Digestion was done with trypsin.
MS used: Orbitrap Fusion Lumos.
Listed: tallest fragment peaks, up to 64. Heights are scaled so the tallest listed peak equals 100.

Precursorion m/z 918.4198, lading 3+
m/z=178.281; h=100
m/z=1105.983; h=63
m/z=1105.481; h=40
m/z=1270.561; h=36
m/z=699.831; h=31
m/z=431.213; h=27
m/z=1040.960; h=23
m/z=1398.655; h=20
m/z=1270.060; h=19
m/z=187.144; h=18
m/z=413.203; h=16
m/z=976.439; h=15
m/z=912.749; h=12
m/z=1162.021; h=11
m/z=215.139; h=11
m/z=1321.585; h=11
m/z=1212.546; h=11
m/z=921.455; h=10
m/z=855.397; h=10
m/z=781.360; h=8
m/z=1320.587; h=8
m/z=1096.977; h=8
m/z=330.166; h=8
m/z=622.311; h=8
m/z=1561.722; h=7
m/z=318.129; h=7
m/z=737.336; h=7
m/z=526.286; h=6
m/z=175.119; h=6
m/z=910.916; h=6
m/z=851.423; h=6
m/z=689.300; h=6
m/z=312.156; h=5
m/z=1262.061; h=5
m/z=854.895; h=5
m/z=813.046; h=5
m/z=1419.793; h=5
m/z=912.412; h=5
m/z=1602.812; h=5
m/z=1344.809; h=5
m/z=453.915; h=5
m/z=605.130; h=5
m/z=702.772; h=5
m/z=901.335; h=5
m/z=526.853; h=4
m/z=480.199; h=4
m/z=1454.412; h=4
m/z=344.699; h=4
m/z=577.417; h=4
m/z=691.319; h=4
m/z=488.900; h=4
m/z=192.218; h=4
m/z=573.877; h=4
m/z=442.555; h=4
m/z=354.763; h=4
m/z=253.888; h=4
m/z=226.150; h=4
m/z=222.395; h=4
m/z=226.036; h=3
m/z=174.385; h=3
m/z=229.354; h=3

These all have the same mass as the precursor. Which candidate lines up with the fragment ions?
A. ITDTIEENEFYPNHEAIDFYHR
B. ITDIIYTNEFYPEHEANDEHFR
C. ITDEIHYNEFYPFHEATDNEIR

A, peptide ITDTIEENEFYPNHEAIDFYHR.

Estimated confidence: 99%
Peak labels:
- 175.119: y1
- 187.144: a2
- 215.139: b2
- 312.156: b3-18
- 318.129: internal-TDT
- 330.166: b3
- 413.203: b4-18
- 431.213: b4
- 526.286: b5-18
- 622.311: y4
- 691.319: y11-17^2
- 699.831: y11^2
- 737.336: y5
- 781.360: y12^2
- 854.895: y13^2
- 855.397: y13^2 M+1
- 912.412: prec-18^3
- 912.749: prec-17^3
- 921.455: y7
- 976.439: y15^2
- 1040.960: y16^2
- 1096.977: y17-17^2
- 1105.481: y17^2
- 1105.983: y17^2 M+1
- 1162.021: y18^2
- 1212.546: y19^2
- 1270.060: y20^2
- 1270.561: y20^2 M+1
- 1320.587: y21^2
- 1398.655: y11
- 1561.722: y12